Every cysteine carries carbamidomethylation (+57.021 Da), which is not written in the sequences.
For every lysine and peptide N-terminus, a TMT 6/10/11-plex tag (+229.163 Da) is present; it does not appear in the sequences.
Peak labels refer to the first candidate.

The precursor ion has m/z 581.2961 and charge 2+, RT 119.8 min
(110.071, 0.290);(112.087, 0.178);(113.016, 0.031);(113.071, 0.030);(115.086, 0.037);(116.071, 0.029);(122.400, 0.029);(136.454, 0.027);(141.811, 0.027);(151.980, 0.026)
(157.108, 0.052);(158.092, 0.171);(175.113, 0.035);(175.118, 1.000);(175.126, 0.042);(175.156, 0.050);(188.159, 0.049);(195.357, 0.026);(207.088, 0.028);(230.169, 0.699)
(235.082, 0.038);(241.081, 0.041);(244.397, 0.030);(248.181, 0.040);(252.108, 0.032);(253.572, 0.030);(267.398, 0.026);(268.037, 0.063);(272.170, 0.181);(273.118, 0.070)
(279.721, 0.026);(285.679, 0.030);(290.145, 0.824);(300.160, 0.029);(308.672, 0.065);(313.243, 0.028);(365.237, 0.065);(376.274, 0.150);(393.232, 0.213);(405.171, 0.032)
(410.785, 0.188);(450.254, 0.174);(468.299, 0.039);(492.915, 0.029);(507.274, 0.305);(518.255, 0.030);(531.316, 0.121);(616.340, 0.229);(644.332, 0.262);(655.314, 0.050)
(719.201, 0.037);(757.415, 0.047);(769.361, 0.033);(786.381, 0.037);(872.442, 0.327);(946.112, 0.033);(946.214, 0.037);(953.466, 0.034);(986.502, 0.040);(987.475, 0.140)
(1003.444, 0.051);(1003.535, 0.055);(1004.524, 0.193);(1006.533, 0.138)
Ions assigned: 175.118 y1, 290.145 y2, 405.171 y3, 518.255 y4, 655.314 y5, 769.361 y6, 393.232 b1, 507.274 b2, 644.332 b3, 757.415 b4, 872.442 b5, 987.475 b6, 157.108 y1-H2O, 158.092 y1-NH3, 273.118 y2-NH3, 365.237 a1, 616.340 a3, 252.108 int. NH, 110.071 immonium H, 112.087 immonium R-NH3, 230.169 whole tag
Shortlist:
1. YNHLDDR [very strong]
PTMs: only the fixed ones
Elemental formula: C47[13C]4H77N14[15N]O16
Intensity explained: 67%
Bond coverage: 6 of 6
Neutral mass: 1160.578 Da
Order not fixed by the main ion series: none

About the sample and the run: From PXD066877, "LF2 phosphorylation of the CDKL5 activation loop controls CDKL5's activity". Sample origin: Chlamydomonas reinhardtii. The proteins had been digested by trypsin. Fragmentation method: HCD.